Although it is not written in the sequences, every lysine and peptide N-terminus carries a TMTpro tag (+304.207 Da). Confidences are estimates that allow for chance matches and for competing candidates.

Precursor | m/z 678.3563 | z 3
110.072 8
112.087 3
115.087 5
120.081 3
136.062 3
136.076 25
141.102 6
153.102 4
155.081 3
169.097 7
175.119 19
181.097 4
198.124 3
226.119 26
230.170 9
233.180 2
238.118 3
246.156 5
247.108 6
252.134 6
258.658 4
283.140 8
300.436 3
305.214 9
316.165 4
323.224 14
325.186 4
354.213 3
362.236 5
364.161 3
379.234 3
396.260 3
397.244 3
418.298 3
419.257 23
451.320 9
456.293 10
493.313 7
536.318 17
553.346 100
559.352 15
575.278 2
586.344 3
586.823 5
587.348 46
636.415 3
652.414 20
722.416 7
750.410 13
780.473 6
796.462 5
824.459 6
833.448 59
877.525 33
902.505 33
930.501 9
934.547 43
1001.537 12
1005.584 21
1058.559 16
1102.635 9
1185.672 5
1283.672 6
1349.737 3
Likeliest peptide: GGPAYT[+79.9663]PAGPQVPPLAR
Probability correct: 99%
Lower-ranked matches: none found
Molecular formula: C83[13C]7H143N22[15N]2O27P | Monoisotopic mass: 2032.0468 Da | Precursor error: +0.1 ppm | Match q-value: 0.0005 | Protein: LIM domain-binding protein 3 (LDB3, O75112) | Protein's organism: Homo sapiens | Stretches of unproven order: P3-A4, P14-L15
Marked peaks:
imm(R-NH3) 112.087
imm(Y) 136.076
PA-CO internal 141.102
GP internal 155.081
PA internal 169.097
y(1) 175.119
PQ-CO internal 198.124
PQ internal 226.119
y(2) 246.156
GPQ internal 283.140
whole tag 305.214
PQV internal 325.186
b(1) 362.236
PPLA internal 379.234
b(2) 419.257
y(4) 456.293
y(5)-NH3 536.318
y(5) 553.346
a(4) 559.352
b(4) 587.348
y(6) 652.414
a(5) 722.416
b(5) 750.410
y(7) 780.473
b(6)-H3PO4 833.448
y(8) 877.525
b(7)-H3PO4 930.501
y(9) 934.547
b(8)-H3PO4 1001.537
y(10) 1005.584
b(9)-H3PO4 1058.559
y(11) 1102.635
y(12)-H3PO4 1185.672

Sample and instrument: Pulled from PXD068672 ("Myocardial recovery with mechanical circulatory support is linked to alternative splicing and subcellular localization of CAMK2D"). Species sampled: Homo sapiens. Conditions of this sample: material: left ventricular myocardium. The proteins had been digested by trypsin. The experiment used Q Exactive HF-X as its mass spectrometer. Fragment m/z values are singly charged equivalents where a charge could be assigned, and as recorded otherwise.